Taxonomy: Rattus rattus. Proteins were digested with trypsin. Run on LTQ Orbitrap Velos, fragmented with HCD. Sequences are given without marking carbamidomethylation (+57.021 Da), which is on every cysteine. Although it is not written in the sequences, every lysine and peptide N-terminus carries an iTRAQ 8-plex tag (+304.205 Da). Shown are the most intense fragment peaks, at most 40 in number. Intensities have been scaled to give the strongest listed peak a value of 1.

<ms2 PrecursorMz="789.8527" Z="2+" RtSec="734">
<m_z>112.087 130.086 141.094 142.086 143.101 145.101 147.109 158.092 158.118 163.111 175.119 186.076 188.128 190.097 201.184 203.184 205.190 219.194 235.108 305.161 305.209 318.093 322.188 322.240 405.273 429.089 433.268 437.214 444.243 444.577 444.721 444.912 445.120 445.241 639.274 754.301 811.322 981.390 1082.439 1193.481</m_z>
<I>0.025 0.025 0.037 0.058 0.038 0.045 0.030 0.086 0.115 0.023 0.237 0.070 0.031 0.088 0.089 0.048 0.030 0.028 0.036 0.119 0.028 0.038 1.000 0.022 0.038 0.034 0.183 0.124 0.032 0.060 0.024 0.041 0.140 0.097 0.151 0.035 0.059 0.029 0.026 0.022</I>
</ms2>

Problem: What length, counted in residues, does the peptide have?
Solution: Residues: 11.

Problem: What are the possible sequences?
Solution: QTGSM(ox)DSDDFR, 0.99

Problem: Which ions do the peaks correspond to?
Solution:
m/z 322.19: y2
m/z 175.12: y1
m/z 433.27: b1
m/z 639.27: y5
m/z 437.21: y3
m/z 305.16: y2-17
m/z 158.09: y1-17
m/z 405.27: a1
m/z 318.09: int. DSD
m/z 754.30: y6
m/z 981.39: y9-64
m/z 305.21: whole tag
m/z 1082.44: y10-64
m/z 112.09: immonium R-17

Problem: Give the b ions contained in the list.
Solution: b1.

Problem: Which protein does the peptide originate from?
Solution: Actinin alpha 4 (Actn4, A0ABK0LPR4, Rattus norvegicus), residues 806 to 816.

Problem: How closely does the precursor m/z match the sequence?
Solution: The calculated m/z is 789.8540, so the error is -1.7 ppm.